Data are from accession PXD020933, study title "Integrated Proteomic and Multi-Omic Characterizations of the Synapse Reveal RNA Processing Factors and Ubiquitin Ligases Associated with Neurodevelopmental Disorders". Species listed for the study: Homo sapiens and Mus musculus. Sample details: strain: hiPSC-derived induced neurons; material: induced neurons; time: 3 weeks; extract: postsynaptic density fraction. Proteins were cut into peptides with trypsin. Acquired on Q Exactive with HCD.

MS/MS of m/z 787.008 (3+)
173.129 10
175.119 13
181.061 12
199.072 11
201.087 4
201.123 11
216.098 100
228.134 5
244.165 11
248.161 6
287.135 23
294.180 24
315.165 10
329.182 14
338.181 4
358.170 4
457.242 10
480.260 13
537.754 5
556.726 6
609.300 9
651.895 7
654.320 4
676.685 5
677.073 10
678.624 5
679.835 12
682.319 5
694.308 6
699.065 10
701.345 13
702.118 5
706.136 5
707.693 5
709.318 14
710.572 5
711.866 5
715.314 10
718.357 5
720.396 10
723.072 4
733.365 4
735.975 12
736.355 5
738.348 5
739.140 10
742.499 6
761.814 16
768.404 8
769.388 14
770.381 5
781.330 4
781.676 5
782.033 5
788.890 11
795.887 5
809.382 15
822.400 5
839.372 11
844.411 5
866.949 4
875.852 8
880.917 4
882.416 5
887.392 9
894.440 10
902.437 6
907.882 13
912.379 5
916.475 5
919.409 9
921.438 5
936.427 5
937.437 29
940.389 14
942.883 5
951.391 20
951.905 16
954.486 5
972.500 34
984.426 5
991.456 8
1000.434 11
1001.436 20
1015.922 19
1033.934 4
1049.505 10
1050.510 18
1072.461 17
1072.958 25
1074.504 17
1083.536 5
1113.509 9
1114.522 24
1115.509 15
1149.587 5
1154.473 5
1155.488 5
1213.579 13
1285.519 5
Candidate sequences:
1. SQLESHS(+27.99)DQNMHQAEEWFK (85%)
Modifications: formylation on S7; Molecular formula: C100H143N29O36S; Intensity explained: 38%; Bonds covered: 14 of 18; Source protein: Neurofilament medium polypeptide (NEFM, P07197); Position in protein: 275-293; Species: Homo sapiens; Neutral mass: 2358.002 Da; Order taken from the database: S1-Q2, S7-D8, Q9-N10, F18-K19
Peak assignments: {"199.072": "b2-NH3", "216.098": "b2", "294.180": "y2", "329.182": "b3", "480.260": "y3", "537.754": "y8^2", "609.300": "y4", "654.320": "a6", "682.319": "b6", "715.314": "y11-H2O^2", "738.348": "y5", "781.330": "precursor-NH3^3", "809.382": "y6", "875.852": "b15^2", "907.882": "y14^2", "912.379": "b8", "937.437": "y7", "940.389": "b16^2", "942.883": "y15-NH3^2", "951.391": "y15^2", "1015.922": "y16^2", "1072.461": "y17^2", "1072.958": "y17^2 iso1", "1074.504": "y8", "1154.473": "b10", "1285.519": "b11"}